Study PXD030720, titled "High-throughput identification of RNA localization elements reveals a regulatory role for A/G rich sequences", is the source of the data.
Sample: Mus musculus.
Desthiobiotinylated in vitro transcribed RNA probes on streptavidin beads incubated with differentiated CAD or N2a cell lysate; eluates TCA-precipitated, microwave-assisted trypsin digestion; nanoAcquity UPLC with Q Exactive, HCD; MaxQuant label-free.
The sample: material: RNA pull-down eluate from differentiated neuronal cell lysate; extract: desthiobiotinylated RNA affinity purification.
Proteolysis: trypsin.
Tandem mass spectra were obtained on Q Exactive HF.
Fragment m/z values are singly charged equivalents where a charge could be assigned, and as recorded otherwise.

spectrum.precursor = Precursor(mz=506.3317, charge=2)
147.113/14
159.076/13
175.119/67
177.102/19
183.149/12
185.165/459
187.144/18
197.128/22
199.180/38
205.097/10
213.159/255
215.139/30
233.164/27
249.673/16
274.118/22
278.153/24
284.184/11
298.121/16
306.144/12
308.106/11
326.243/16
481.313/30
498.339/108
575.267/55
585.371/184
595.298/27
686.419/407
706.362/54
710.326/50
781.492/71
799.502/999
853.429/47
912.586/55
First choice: VILTSPLIR (high, 99%)
PTMs: none
Chemical formula: C47H86N12O12
Calculated mass: 1010.6488 Da
Mass error: +0.0 ppm
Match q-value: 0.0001
Source protein: Spermatid perinuclear RNA-binding protein (Strbp, Q91WM1)
Location: 162-170
Matched peaks: 175.12 is y1, 185.17 is a2, 187.14 is internal-LT-28, 197.13 is internal-LT-18, 213.16 is b2, 215.14 is internal-LT, 249.67 is y4^2, 284.18 is y5-18^2, 326.24 is b3, 481.31 is y4-17, 498.34 is y4, 585.37 is y5, 686.42 is y6, 781.49 is y7-18, 799.50 is y7, 912.59 is y8